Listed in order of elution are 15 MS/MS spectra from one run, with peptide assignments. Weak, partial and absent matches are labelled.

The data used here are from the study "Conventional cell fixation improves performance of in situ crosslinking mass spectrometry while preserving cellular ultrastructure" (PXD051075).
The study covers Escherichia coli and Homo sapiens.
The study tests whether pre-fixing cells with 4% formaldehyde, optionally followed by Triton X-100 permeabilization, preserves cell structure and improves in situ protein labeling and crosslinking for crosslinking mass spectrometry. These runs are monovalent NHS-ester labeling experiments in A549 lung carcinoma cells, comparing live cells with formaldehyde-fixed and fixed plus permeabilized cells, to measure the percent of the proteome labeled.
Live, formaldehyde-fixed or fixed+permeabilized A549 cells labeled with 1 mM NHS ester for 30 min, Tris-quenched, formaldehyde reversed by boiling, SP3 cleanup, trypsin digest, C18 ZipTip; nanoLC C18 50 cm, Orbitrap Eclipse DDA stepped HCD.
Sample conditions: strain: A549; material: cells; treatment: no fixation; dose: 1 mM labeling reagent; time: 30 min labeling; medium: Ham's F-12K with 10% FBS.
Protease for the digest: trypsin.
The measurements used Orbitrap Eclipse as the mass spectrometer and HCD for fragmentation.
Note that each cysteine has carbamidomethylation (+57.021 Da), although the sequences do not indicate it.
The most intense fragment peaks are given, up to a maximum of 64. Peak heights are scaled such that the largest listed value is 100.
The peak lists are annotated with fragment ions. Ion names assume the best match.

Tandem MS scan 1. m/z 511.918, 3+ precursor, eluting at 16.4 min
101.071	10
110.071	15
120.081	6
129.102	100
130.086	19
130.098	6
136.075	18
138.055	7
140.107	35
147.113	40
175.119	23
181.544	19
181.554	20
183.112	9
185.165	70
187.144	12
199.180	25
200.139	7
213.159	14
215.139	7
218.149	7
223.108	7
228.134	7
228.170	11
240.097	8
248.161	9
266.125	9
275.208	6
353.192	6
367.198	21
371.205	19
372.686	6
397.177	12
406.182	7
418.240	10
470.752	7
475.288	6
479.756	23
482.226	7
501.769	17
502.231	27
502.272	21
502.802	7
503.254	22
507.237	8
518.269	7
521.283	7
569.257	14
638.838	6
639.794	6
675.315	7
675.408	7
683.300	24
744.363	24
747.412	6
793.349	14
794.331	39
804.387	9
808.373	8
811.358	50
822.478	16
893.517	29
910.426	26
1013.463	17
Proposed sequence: unidentified

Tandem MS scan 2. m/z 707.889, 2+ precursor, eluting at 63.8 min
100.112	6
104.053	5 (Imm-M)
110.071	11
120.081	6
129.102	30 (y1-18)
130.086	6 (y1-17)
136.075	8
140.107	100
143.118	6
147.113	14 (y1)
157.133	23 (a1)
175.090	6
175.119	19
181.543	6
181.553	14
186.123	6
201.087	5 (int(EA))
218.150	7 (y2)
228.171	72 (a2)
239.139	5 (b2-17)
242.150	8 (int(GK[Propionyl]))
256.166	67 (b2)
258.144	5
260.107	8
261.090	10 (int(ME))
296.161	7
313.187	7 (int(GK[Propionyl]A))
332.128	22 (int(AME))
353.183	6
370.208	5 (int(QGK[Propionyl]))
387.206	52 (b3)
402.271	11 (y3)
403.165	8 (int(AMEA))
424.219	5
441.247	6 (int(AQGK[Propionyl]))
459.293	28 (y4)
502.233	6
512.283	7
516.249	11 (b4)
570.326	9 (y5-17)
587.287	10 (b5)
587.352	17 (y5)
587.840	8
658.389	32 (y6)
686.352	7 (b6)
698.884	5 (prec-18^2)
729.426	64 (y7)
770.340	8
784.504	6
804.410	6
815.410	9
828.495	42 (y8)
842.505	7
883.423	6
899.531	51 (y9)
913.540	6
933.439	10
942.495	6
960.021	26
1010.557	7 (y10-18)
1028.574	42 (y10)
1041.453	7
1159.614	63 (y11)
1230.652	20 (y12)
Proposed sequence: K[Propionyl]AMEAVAAQGK[Propionyl]AK (confidence 0.90)
Cleavages seen: 12 of 12
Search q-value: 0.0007

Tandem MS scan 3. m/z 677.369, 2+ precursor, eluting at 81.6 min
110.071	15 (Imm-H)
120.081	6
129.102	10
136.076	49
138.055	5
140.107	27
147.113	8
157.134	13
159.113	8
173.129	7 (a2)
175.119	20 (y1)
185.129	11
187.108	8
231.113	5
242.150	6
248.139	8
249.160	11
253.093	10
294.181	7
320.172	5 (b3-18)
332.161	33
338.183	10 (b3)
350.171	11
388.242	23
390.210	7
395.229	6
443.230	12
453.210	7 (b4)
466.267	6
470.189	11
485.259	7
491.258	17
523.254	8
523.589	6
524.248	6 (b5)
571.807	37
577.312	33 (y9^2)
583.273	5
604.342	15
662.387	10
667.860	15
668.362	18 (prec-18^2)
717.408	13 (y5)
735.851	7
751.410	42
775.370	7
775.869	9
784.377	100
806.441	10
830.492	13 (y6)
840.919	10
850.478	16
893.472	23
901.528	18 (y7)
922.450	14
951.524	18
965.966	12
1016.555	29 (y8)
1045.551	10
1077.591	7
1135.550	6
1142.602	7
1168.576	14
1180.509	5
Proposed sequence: SLHDALCVVK[Propionyl]R (confidence 0.90)
Cleavages seen: 6 of 10
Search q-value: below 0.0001

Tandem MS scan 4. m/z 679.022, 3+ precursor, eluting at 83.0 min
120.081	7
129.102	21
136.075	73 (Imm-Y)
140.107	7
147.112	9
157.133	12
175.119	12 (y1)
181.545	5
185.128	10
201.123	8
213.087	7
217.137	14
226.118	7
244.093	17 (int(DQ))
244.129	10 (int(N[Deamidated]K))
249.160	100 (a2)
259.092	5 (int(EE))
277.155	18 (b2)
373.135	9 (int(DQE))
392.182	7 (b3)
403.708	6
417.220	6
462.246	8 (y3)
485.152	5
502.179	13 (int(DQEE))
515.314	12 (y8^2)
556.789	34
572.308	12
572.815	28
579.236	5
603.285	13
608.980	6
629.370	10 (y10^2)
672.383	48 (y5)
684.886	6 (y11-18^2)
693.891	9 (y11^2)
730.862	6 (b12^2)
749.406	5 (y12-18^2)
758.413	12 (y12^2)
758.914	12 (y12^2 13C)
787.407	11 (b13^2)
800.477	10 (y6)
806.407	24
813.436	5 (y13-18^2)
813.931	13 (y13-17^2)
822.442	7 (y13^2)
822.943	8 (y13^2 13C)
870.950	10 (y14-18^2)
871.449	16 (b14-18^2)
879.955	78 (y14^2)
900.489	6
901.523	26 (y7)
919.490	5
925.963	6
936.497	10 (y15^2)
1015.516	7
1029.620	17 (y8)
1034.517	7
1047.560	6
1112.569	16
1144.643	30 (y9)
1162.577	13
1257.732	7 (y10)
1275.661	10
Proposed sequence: YIDQEELN[Deamidated]KTKPIWTR (confidence 0.99)
Cleavages seen: 14 of 15
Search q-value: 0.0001

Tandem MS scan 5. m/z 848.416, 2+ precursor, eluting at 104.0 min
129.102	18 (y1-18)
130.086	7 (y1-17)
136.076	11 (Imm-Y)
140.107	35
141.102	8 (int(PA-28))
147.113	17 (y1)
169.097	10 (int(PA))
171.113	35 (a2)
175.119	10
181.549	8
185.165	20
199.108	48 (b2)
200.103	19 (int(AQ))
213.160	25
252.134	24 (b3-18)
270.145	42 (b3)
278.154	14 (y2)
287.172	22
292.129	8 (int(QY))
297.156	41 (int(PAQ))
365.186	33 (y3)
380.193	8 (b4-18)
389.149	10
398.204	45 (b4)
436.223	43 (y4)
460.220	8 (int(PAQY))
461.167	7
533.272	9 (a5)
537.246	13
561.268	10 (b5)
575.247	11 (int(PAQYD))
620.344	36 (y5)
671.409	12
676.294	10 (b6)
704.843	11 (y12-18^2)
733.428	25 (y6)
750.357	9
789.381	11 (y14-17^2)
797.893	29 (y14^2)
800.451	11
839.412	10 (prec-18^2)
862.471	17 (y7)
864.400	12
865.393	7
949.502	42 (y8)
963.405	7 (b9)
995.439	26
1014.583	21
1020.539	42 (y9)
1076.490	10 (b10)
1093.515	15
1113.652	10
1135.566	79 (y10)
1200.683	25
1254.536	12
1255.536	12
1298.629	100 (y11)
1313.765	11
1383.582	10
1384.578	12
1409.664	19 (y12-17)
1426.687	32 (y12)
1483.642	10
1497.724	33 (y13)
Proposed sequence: TPAQYDASELK[Propionyl]ASMK (confidence 0.90)
Cleavages seen: 14 of 14
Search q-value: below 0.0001

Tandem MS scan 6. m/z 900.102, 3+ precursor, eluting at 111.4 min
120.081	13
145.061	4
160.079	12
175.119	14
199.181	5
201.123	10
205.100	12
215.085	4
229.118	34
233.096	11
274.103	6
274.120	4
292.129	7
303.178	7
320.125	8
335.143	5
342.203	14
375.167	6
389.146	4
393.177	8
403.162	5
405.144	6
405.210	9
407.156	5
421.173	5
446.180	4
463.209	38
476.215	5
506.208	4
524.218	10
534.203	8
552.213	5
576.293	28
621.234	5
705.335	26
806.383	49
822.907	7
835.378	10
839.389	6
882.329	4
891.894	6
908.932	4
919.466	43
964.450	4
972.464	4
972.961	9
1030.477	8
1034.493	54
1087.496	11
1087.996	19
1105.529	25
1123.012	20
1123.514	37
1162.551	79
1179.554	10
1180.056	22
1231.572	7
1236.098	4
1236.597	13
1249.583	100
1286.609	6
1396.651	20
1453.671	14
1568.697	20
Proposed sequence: no reliable match

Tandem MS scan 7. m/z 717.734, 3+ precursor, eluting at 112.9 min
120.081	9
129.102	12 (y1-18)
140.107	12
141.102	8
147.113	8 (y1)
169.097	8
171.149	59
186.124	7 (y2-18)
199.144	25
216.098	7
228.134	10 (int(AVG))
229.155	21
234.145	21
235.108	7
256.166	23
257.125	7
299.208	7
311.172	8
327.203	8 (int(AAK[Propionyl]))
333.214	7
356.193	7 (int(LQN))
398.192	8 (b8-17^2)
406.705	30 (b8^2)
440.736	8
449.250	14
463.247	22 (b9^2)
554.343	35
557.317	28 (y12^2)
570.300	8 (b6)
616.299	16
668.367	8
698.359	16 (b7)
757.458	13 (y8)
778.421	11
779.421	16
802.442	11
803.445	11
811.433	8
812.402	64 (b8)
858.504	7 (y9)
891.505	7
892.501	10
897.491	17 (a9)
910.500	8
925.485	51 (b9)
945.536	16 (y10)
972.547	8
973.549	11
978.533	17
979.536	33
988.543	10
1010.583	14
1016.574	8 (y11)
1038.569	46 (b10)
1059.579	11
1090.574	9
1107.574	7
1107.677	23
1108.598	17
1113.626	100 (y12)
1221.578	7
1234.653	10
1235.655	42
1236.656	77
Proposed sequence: DGRGALQNIIPASTGAAK[Propionyl]AVGK (confidence 0.35)

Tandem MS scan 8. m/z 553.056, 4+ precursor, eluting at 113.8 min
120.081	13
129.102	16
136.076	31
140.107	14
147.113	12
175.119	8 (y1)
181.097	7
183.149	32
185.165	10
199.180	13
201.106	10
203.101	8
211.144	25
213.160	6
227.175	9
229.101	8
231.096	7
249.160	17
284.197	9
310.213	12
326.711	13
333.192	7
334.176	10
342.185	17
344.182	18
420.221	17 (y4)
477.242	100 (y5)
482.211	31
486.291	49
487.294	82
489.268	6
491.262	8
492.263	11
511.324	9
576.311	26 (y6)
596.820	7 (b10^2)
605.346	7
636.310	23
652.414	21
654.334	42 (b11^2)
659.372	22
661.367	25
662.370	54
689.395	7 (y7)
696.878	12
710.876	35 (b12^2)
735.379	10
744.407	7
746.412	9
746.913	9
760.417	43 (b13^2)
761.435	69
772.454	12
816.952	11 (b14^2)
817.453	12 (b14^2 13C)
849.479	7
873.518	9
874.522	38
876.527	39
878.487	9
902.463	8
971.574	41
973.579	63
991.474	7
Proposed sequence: DAK[Propionyl]LDKSQIHDIVLVGGSTR with an M+1 precursor (confidence 0.20); alternatively DAKLDK[Propionyl]SQIHDIVLVGGSTR with an M+1 precursor (confidence 0.15)
Positional isomers that this scan does not fully resolve.

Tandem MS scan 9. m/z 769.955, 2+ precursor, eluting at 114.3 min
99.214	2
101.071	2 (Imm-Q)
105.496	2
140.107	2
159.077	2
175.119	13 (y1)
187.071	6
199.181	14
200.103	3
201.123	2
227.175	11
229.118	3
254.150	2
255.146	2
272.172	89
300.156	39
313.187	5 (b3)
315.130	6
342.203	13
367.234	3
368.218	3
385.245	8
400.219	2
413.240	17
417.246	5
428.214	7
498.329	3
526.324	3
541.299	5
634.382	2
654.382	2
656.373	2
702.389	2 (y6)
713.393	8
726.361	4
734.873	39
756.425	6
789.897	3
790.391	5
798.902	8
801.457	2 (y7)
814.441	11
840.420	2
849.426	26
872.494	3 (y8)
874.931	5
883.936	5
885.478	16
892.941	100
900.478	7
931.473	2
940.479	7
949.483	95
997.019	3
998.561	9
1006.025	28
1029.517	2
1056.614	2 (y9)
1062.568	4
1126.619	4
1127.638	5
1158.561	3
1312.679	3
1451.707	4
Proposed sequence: LAQVAK[Propionyl]AVTQALNR (confidence 0.40)

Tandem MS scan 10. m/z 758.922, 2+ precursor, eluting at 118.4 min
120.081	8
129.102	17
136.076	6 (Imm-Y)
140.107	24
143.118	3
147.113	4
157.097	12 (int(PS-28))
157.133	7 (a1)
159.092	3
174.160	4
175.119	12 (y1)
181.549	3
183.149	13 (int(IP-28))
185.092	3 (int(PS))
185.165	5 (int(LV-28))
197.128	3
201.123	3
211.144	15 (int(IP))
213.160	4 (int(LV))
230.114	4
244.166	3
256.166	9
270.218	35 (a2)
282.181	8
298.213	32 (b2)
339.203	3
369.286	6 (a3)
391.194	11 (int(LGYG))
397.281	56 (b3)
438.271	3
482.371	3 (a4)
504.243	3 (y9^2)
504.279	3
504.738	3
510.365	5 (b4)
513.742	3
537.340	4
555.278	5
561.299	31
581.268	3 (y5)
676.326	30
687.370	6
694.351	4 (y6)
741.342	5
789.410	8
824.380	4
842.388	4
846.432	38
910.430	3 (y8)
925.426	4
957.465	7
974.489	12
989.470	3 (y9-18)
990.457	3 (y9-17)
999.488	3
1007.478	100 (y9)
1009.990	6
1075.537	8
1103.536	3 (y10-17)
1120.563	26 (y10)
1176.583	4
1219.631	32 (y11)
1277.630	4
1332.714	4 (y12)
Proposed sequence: K[Propionyl]LVIPSELGYGER (confidence 0.90)
Cleavages seen: 8 of 12
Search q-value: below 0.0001

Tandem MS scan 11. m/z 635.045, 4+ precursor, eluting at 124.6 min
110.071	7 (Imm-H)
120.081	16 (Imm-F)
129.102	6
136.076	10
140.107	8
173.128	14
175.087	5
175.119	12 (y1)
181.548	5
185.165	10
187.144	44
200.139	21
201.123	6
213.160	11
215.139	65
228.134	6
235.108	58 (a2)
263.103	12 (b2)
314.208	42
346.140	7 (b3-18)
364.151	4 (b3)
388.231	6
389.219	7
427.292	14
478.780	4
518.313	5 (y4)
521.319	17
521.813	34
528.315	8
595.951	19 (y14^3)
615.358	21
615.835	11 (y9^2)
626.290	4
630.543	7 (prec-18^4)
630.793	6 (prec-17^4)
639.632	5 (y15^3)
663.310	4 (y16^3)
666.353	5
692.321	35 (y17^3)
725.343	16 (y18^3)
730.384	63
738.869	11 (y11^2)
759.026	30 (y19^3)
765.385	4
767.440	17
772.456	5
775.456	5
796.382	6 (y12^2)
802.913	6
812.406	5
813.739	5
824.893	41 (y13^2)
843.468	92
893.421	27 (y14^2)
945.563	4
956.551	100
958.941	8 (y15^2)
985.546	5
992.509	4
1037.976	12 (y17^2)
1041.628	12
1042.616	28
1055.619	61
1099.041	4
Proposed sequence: DFTVSAMHGDMDQK[Propionyl]ERDVIMR (confidence 0.80)

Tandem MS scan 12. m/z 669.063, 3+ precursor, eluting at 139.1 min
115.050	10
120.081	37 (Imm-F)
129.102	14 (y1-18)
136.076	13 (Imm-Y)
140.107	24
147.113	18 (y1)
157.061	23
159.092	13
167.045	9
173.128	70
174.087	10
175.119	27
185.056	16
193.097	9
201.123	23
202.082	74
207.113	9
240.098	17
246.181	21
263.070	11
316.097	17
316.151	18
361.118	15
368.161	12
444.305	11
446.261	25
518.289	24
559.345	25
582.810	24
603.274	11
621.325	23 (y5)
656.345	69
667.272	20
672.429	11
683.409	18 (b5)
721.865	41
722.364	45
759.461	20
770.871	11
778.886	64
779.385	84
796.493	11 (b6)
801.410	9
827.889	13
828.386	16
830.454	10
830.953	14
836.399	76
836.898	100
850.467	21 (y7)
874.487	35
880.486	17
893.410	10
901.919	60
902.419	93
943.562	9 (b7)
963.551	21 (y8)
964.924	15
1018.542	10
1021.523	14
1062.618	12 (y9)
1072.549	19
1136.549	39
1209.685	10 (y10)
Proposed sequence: K[Propionyl]SK[Propionyl]NILFVITKPDVYK (confidence 0.40)

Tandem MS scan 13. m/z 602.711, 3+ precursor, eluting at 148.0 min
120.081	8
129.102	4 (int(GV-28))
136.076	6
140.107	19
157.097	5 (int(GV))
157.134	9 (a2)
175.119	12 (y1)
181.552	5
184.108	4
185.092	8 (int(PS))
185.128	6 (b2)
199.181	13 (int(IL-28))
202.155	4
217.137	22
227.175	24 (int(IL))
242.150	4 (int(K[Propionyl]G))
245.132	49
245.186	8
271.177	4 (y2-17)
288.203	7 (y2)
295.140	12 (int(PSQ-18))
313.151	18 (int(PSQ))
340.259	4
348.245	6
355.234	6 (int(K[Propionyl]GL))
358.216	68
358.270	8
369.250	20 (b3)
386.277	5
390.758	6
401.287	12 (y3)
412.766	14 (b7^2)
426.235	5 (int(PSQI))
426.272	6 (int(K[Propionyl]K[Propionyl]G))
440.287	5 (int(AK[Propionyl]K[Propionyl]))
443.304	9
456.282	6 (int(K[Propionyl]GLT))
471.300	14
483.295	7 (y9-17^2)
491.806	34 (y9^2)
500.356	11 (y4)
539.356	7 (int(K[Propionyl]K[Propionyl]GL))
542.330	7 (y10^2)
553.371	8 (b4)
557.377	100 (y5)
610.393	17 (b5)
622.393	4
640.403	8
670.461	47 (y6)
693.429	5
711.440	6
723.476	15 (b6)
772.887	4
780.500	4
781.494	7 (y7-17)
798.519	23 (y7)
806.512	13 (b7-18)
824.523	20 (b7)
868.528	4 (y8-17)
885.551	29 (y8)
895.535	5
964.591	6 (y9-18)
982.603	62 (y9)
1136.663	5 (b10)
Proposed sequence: LAK[Propionyl]K[Propionyl]GLTPSQIGVILR (confidence 0.85)
Cleavages seen: 14 of 15
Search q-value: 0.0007

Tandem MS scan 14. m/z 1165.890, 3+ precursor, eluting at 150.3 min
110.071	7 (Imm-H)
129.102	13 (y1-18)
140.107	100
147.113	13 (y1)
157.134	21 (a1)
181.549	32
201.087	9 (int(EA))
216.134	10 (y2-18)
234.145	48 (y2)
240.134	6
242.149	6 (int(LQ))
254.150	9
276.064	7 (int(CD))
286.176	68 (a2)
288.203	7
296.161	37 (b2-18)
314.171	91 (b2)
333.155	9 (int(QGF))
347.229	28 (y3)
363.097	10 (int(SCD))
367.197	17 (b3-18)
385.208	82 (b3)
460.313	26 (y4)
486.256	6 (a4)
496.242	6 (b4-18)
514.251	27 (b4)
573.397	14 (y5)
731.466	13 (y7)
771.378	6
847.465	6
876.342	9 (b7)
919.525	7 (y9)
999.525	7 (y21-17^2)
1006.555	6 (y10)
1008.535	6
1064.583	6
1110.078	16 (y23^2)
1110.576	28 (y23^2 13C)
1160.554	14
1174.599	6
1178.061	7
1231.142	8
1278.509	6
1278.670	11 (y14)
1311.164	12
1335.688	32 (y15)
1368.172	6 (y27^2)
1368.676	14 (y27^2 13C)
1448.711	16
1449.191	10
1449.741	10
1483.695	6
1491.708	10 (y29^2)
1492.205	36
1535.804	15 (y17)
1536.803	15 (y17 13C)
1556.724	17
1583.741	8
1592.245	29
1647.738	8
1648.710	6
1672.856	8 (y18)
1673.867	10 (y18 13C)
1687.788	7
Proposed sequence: K[Propionyl]EAESCDCLQGFQLTHSLGGGTGSGMGTLLISK (confidence 0.65); alternatively K[Propionyl]EAESCDCLQGFQLTHSLGGGTGSGMGTLLLSK (confidence 0.20)
The I/L forms fit the peaks equally well.

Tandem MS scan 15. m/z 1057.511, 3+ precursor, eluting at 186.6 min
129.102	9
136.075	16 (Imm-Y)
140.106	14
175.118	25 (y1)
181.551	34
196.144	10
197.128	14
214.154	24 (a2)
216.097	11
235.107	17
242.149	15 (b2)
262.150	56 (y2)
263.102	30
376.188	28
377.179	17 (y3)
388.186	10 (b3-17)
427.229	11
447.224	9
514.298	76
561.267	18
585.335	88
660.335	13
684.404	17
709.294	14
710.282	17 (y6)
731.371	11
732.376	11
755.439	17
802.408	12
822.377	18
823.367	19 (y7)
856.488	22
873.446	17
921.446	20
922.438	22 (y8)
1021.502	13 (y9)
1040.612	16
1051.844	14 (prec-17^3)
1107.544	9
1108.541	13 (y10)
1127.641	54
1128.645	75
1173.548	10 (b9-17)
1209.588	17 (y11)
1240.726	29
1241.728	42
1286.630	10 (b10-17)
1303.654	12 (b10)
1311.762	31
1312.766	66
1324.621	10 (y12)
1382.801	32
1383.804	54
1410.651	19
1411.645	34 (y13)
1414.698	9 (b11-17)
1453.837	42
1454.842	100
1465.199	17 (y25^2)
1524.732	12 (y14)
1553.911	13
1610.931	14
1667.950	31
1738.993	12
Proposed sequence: QLYEEEIRELQSQISDTSVVLSMDN[Deamidated]SR (confidence 0.99)
Cleavages seen: 14 of 26